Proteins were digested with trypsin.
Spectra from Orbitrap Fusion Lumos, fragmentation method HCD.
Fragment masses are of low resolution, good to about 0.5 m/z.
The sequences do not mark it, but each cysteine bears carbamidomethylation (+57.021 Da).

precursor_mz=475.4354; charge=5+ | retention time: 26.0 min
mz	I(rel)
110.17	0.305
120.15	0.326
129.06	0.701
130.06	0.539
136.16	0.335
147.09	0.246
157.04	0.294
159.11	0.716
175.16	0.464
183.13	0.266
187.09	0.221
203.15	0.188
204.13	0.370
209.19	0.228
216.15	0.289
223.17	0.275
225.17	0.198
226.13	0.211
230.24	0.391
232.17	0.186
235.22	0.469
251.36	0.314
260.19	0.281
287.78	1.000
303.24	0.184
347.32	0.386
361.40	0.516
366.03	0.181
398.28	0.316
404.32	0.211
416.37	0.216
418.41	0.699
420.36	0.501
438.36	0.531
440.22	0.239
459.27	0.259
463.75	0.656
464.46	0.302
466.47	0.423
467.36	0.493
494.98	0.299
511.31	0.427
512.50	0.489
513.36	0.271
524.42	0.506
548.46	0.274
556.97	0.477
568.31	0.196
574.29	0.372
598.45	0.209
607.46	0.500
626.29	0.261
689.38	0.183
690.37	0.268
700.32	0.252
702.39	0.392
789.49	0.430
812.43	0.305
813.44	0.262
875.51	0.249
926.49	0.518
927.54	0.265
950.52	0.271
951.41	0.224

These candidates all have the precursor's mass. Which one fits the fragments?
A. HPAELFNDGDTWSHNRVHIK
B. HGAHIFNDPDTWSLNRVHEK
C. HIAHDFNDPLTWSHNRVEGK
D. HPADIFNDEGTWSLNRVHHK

HIAHDFNDPLTWSHNRVEGK (C).

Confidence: confident
Explained peaks: y1 at 147.09; y2 at 204.13; y6 at 702.39; y8 at 926.49; y9²⁺ at 556.97; y10²⁺ at 607.46; b4 at 459.27; b4²⁺ at 230.24; b5 at 574.29; b5²⁺ at 287.78; b6²⁺ at 361.40; b7²⁺ at 418.41; b8 at 950.52; b9²⁺ at 524.42; b13³⁺ at 512.50; y1-H2O at 129.06; y2-NH3 at 187.09; y10-H2O²⁺ at 598.45; a2 at 223.17; Imm-H at 110.17; Imm-F at 120.15; Imm-W at 159.11; y8+i at 927.54